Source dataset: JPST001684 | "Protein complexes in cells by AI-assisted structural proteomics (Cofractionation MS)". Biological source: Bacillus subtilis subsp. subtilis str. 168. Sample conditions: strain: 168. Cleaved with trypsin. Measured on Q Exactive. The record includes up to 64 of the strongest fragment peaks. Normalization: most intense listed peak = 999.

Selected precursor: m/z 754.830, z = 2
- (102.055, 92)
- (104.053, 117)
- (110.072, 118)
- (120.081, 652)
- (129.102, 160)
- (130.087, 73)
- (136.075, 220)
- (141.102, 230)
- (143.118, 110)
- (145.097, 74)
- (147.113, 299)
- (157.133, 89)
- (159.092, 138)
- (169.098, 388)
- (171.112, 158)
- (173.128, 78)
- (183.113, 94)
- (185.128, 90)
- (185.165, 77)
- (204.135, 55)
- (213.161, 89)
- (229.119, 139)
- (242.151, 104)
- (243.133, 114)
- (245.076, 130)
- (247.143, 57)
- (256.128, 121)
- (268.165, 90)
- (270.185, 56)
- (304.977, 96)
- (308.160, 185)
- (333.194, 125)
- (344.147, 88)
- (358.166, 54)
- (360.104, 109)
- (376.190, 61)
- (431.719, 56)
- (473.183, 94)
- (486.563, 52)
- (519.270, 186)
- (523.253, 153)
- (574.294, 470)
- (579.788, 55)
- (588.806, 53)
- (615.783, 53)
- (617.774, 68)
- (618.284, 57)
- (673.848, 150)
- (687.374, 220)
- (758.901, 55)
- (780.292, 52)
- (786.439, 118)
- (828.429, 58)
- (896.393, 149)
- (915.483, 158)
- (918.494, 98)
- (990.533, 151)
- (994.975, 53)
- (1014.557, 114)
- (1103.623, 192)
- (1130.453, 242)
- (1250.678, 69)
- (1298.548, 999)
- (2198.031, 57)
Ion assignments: {"147.113": "y1 +K", "333.194": "y2 +W", "519.270": "y3 +W", "896.393": "y6 +FDD", "1130.453": "y8 +SM[Oxidation]", "1298.548": "y10 +PA", "308.160": "b3 +[Gln->pyro-Glu]-QVP", "129.102": "y1-H2O", "130.087": "y1-NH3", "183.113": "a2", "256.128": "internal PAS", "268.165": "internal VPA", "104.053": "immonium M", "120.081": "immonium F", "159.092": "immonium W"}
Matches:
* [Gln->pyro-Glu]-QVPASM[Oxidation]FDDWWK (very strong)
Monoisotopic mass: 1507.6442 Da
Intensity explained: 40%
From protein: NH(3)-dependent NAD(+) synthetase (nadE, P08164)
Location: 261-272
Taxon: Bacillus subtilis
Order not shown by the fragments: Q1-V2, S5-M6, F7-D9